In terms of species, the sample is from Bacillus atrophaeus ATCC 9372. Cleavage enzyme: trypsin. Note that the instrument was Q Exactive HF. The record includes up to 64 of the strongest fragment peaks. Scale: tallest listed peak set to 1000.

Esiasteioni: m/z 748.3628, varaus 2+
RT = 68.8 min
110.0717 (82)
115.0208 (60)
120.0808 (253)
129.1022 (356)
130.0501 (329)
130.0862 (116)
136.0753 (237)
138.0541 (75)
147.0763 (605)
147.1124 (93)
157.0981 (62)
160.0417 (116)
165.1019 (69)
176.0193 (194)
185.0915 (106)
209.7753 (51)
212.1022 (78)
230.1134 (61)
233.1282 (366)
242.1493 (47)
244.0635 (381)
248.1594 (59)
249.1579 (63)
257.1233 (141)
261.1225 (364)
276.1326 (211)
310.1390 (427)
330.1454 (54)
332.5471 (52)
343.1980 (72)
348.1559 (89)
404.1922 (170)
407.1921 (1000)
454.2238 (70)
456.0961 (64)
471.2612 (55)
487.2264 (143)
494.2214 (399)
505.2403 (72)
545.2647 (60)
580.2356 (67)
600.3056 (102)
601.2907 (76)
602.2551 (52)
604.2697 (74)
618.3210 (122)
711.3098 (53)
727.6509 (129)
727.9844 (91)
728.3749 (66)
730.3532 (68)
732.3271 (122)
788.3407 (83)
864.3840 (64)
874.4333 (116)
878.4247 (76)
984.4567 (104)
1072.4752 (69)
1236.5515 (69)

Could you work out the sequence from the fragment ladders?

The precursor at m/z 748.3628, charge 2+, has a neutral mass of 1494.711 Da.

From a start of water plus a proton (19.018), the y ions read from the C-terminal end:
y1 147.0763: +128.0585 = Q
y2 310.1390: +163.0627 = Y
y3 407.1921: +97.0531 = P
y4 494.2214: +87.0293 = S
Last y ion to whole peptide (MH+): 1001.50 = unidentified residues

b series read N-terminus first; origin at a proton (1.007):
b2 276.1326: +275.1253 = a gap consistent with F + Q, or K + M(+15.99)
b3 404.1922: +128.0596 = Q
b4 505.2403: +101.0481 = T
b5 618.3210: +113.0807 = L/I
b7 874.4333: +256.1123 = tentatively Q + Q

Joining the ladders at b 874.4333 and y 494.2214: 128.07 = Q

The steps fix [gap 275.1253]QTL[gap 256.1123]QSPYQ, where a mass stands for residues that they leave open. Each L may be isoleucine.

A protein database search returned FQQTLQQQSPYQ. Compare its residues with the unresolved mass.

FQ weighs 275.127, for the gap of 275.1253.
QQ weighs 256.117, for the gap of 256.1123.
Peptide mass: 1494.710 Da (calculated).

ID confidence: 0.99
Interpreted peaks:
mz,ion
407.19,y3+
147.08,y1+
310.14,y2+
494.22,y4+
233.13,int. PY-CO
261.12,int. PY
130.05,y1-NH3+
120.08,F immonium
136.08,Y immonium
276.13,b2+
404.19,b3+
487.23,b4-H2O+
257.12,int. QQ
618.32,b5+
732.33,y6-H2O+
874.43,b7+
185.09,int. SP
600.31,b5-H2O+
348.16,int. SPY
212.10,int. QT-H2O
601.29,b5-NH3+
604.27,y5-H2O+
505.24,b4+
343.20,int. QTL
728.37,b6-H2O+
157.10,int. SP-CO
230.11,int. QT
330.15,int. SPY-H2O
242.15,int. LQ